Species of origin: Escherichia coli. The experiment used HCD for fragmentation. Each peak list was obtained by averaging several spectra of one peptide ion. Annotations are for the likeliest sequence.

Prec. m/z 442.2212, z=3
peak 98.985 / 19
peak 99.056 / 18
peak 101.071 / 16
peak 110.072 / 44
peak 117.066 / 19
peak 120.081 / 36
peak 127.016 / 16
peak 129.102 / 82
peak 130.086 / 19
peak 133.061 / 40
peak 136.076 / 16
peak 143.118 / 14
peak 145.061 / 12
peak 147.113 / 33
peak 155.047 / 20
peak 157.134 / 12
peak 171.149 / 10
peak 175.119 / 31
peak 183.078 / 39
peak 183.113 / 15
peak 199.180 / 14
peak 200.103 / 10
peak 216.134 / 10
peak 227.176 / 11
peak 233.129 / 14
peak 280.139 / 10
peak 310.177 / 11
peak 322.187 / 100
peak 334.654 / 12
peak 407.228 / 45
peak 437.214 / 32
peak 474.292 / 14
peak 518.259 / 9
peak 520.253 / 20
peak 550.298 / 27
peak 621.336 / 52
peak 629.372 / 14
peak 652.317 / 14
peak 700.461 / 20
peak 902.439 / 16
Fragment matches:
  120.081 F immonium
  175.119 y1
  216.134 b2
  322.187 y2
  437.214 y3
  550.298 y4
  621.336 y5
ID: SKN[+0.9840]GNTTAIDFR (favoured, 80%) or SKNGN[+0.9840]TTAIDFR (outside chance, 20%)
Positional isomers that this scan does not fully resolve.
From protein: Glutathione hydrolase proenzyme (ggt, P18956)
Location: 103-114
Organism: Escherichia coli